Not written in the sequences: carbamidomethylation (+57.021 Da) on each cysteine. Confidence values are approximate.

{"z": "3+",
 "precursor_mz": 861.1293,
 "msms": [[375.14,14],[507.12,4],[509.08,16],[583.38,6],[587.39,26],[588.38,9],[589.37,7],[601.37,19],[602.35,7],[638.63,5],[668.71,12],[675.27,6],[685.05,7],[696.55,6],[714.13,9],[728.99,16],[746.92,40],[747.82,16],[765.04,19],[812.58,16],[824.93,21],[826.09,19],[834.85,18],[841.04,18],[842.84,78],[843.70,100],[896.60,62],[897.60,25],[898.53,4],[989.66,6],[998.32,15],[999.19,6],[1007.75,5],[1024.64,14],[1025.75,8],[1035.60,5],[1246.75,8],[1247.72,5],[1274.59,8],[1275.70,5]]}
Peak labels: 587.39 y7, 588.38 y7 iso1, 668.71 y14++, 714.13 b14-H2O++, 765.04 y16-H2O++, 843.70 b16++, 896.60 y10, 897.60 y10 iso1, 998.32 b19++, 1024.64 y11, 1025.75 y11 iso1, 1035.60 b10, 1246.75 b12, 1247.72 b12 iso1
Peptide call: PIANHTVTNSPNPTLQPVIPGGAASK 0.60; alternatively something else 0.40

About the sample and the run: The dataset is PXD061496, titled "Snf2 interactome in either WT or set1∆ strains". Material from Saccharomyces cerevisiae was analysed. Recorded for this sample: material: Snf2-GFP affinity purification; extract: GFP nanobody pull-down, in-gel trypsin digest. The proteins were cleaved with trypsin. These spectra were measured on Orbitrap Fusion. Low-resolution MS/MS; allow 0.5 m/z on fragment masses.